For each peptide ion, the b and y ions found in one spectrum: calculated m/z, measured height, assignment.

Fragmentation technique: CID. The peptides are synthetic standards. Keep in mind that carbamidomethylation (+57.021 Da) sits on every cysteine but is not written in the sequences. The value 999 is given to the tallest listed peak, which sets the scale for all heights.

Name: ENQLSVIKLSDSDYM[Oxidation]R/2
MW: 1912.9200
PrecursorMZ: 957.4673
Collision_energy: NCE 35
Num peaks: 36
322.154 19 y2
372.151 61 b3
485.218 492 y3
485.235 492 b4
501.713 15 y8^2
513.303 15 b9^2
565.761 16 y9^2
572.267 34 b5
600.245 40 y4
614.333 26 b11^2
622.303 29 y10^2
671.336 178 b6
687.277 999 y5
715.353 105 y12^2
715.362 105 b13^2
784.420 182 b7
796.894 37 b14^2
802.304 205 y6
870.411 18 b15^2
889.336 712 y7
892.946 51 y15^2
912.515 143 b8
1002.420 677 y8
1025.599 330 b9
1112.631 133 b10
1130.515 474 y9
1227.658 698 b11
1243.599 332 y10
1314.690 21 b12
1342.667 79 y11
1429.699 379 y12
1429.717 379 b13
1542.783 21 y13
1592.780 8 b14
1670.842 4 y14
1739.816 5 b15

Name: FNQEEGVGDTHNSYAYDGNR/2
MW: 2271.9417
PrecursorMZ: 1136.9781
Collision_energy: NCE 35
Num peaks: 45
346.183 270 y3
390.177 24 b3
461.210 112 y4
519.220 42 b4
598.758 7 y10^2
624.274 208 y5
648.262 51 b5
649.281 43 y11^2
695.311 314 y6
705.284 21 b6
708.295 2 b13^2
735.306 29 y13^2
784.840 7 y14^2
804.352 123 b7
813.351 106 y15^2
825.345 11 b15^2
858.374 227 y7
861.374 33 b8
877.872 96 y16^2
906.877 4 b16^2
942.393 100 y17^2
945.406 395 y8
964.390 1 b17^2
976.401 181 b9
992.901 1 b18^2
1006.422 88 y18^2
1059.449 485 y9
1063.444 66 y19^2
1077.448 33 b10
1196.508 352 y10
1214.507 216 b11
1297.556 999 y11
1328.550 223 b12
1412.583 127 y12
1415.582 96 b13
1469.604 783 y13
1568.672 79 y14
1578.646 148 b14
1625.694 356 y15
1649.683 160 b15
1754.736 81 y16
1812.746 88 b16
1883.779 25 y17
1927.773 324 b17
1984.794 6 b18

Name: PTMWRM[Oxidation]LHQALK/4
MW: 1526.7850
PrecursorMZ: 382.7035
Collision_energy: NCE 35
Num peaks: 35
147.113 152 y1
166.121 6 y3^2
199.108 114 b2
199.455 114 y5^3
230.150 89 y4^2
237.150 14 y6^3
260.197 57 y2
286.162 13 y7^3
298.679 61 y5^2
330.148 25 b3
331.234 189 y3
336.668 71 b5^2
338.196 41 y8^3
355.221 112 y6^2
357.174 499 b8^3
399.860 13 b9^3
400.222 684 y9^3
410.186 31 b6^2
423.539 899 b10^3
428.739 37 y7^2
443.902 999 y10^3
459.293 491 y4
506.790 18 y8^2
516.228 57 b4
535.257 535 b8^2
596.352 59 y5
599.829 273 y9^2
634.805 419 b10^2
665.350 27 y10^2
672.329 4 b5
691.347 10 b11^2
709.436 3 y6
819.364 3 b6
856.471 1 y7
932.448 21 b7

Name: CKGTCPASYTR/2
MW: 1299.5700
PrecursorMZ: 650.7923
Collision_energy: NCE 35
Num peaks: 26
276.167 39 y2
289.133 109 b2
299.153 12 y5^2
304.120 9 b5^2
346.154 51 b3
388.165 6 b7^2
427.695 9 y7^2
439.230 82 y3
447.202 93 b4
478.219 24 y8^2
506.729 77 y9^2
513.213 46 b9^2
526.262 43 y4
563.736 55 b10^2
570.777 178 y10^2
597.299 120 y5
607.233 195 b5
694.352 523 y6
704.285 11 b6
775.323 55 b7
854.383 324 y7
862.355 24 b8
955.430 151 y8
1012.452 999 y9
1025.418 48 b9
1126.466 60 b10

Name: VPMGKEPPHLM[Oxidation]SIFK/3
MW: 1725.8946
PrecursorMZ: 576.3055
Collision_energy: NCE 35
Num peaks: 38
197.128 14 b2
204.136 2 y3^2
257.146 1 b5^2
294.181 8 y2
321.170 5 y5^2
328.169 8 b3
370.194 4 b7^2
377.712 3 y6^2
385.190 9 b4
407.265 6 y3
418.720 6 b8^2
446.241 24 y7^2
487.250 22 b9^2
494.297 16 y4
513.285 26 b5
543.294 999 y9^2
543.792 999 b10^2
607.816 7 y10^2
617.310 8 b11^2
641.333 11 y5
642.328 26 b6
660.826 8 b12^2
671.863 14 y11^2
700.374 110 y12^2
717.368 27 b13^2
739.381 12 b7
754.417 34 y6
765.894 192 y13^2
790.902 81 b14^2
814.420 73 y14^2
836.433 4 b8
891.476 20 y7
973.492 1 b9
988.528 3 y8
1085.581 20 y9
1086.576 11 b10
1214.624 1 y10
1233.612 1 b11

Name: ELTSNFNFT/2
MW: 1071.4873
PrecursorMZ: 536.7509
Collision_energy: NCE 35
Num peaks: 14
243.134 45 b2
267.134 12 y2
344.182 33 b3
381.177 54 y3
431.214 285 b4
528.245 999 y4
545.257 44 b5
642.288 56 y5
692.325 53 b6
729.320 113 y6
806.368 24 b7
830.368 76 y7
943.452 7 y8
953.436 29 b8

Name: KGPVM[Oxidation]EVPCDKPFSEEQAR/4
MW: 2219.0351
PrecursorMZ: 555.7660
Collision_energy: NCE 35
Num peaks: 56
175.119 6 y1
186.124 2 b2
246.156 5 y2
252.132 2 y4^2
265.144 10 b5^2
283.176 2 b3
316.654 4 y5^2
329.665 48 b6^2
360.170 5 y6^2
364.521 4 y9^3
374.215 17 y3
379.199 253 b7^2
382.245 21 b4
402.863 1 y10^3
419.870 2 b11^3
427.726 17 b8^2
452.221 2 b12^3
456.207 7 y11^3
488.558 999 y12^3
501.244 6 b13^3
503.257 32 y4
507.741 19 b9^2
521.580 17 y13^3
529.280 31 b5
530.255 16 b14^3
546.278 54 y9^2
564.595 3 y14^3
565.254 2 b10^2
573.269 11 b15^3
603.791 14 y10^2
613.606 5 y15^3
616.283 22 b16^3
629.302 10 b11^2
632.300 8 y5
646.629 3 y16^3
658.323 173 b6
658.969 66 b17^3
682.648 5 b18^3
683.806 43 y11^2
719.332 9 y6
732.333 837 y12^2
751.363 11 b13^2
757.391 244 b7
781.867 4 y13^2
794.879 10 b14^2
846.388 8 y14^2
854.444 2 b8
859.400 15 b15^2
866.400 4 y7
923.921 3 b16^2
963.453 3 y8
987.950 1 b17^2
1014.475 1 b9
1023.469 1 b18^2
1091.548 1 y9
1206.575 1 y10

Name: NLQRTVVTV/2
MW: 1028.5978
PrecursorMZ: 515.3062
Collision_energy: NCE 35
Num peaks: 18
219.134 538 y2
228.134 59 b2
307.174 2 b5^2
318.202 155 y3
337.713 1 y6^2
356.193 49 b3
356.709 49 b6^2
401.743 9 y7^2
406.243 171 b7^2
417.271 21 y4
456.767 999 b8^2
458.285 48 y8^2
613.342 33 b5
674.420 56 y6
712.410 403 b6
802.478 168 y7
811.478 973 b7
912.526 54 b8

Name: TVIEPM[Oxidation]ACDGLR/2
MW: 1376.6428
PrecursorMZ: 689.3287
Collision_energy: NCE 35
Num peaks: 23
201.123 46 b2
288.203 14 y2
314.207 108 b3
345.224 49 y3
346.163 18 y6^2
419.681 21 y7^2
443.250 236 b4
460.251 57 y4
468.207 559 y8^2
532.729 67 y9^2
540.303 22 b5
589.271 519 y10^2
620.282 58 y5
638.805 55 y11^2
758.375 29 b7
838.355 21 y7
918.406 26 b8
935.407 999 y8
1033.433 39 b9
1064.450 292 y9
1090.454 8 b10
1177.534 126 y10
1203.538 39 b11

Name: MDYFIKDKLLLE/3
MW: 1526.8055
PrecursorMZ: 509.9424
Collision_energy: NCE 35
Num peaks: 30
148.060 15 y1
247.075 37 b2
261.145 28 y2
308.207 2 y5^2
374.229 39 y3
399.696 9 b6^2
410.138 25 b3
429.768 18 y7^2
457.210 20 b7^2
486.310 28 y8^2
487.313 41 y4
521.257 2 b8^2
557.206 180 b4
559.845 23 y9^2
577.799 12 b9^2
615.408 11 y5
634.341 47 b10^2
641.376 293 y10^2
670.291 20 b5
690.883 118 b11^2
698.890 999 y11^2
730.435 24 y6
798.385 4 b6
858.529 12 y7
913.412 3 b7
971.614 16 y8
1041.507 1 b8
1118.682 1 y9
1154.591 1 b9
1267.676 1 b10

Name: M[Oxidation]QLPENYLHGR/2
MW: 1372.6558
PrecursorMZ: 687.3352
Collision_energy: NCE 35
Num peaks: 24
232.140 36 y2
276.101 114 b2
323.177 13 y5^2
369.199 93 y3
380.198 5 y6^2
389.185 303 b3
482.283 82 y4
486.238 17 b4
493.246 59 y8^2
549.788 167 y9^2
571.769 63 b9^2
600.279 64 b10^2
615.281 62 b5
645.347 125 y5
729.324 39 b6
759.390 61 y6
888.432 36 y7
892.387 41 b7
985.485 999 y8
1005.471 49 b8
1098.569 101 y9
1142.530 75 b9
1199.551 25 b10
1226.628 27 y10

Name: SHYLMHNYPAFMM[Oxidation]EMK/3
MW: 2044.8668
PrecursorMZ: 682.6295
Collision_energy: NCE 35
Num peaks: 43
204.102 3 y3^2
225.098 156 b2
251.126 7 b4^2
278.153 56 y2
343.140 13 y5^2
385.176 100 b6^2
388.162 211 b3
407.196 291 y3
416.674 19 y6^2
442.198 633 b7^2
452.192 12 y7^2
500.719 344 y8^2
501.246 290 b4
523.729 560 b8^2
554.231 51 y4
572.256 111 b9^2
582.250 98 y9^2
607.774 658 b10^2
632.286 89 b5
639.272 32 y10^2
685.272 11 y5
707.801 93 y11^2
746.829 68 b12^2
769.345 109 b6
773.321 73 y12^2
820.346 34 b13^2
829.864 101 y13^2
832.340 176 y6
883.388 126 b7
884.868 99 b14^2
903.377 181 y7
911.395 955 y14^2
950.388 41 b15^2
1000.430 999 y8
1046.451 236 b8
1143.504 2 b9
1163.493 83 y9
1214.541 15 b10
1277.536 29 y10
1361.609 7 b11
1414.595 3 y11
1492.650 2 b12
1545.636 3 y12

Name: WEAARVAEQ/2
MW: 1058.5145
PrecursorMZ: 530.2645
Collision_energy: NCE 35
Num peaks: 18
276.119 68 y2
307.656 1 b5^2
316.129 427 b2
347.156 36 y3
372.704 7 y7^2
387.166 91 b3
392.709 10 b7^2
446.225 42 y4
457.230 29 b8^2
458.203 55 b4
602.326 97 y5
614.305 75 b5
673.363 161 y6
713.373 101 b6
744.400 999 y7
784.410 330 b7
873.442 73 y8
913.453 360 b8

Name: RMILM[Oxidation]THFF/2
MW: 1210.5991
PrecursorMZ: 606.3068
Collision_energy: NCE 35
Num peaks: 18
276.134 4 y4^2
288.149 30 b2
313.155 619 y2
331.180 1 b5^2
401.233 3 b3
406.194 8 y6^2
450.214 103 y3
450.233 103 b7^2
462.736 4 y7^2
523.767 837 b8^2
528.256 11 y8^2
661.352 1 b5
698.297 3 y5
762.400 11 b6
811.381 21 y6
899.459 999 b7
924.465 68 y7
1046.527 275 b8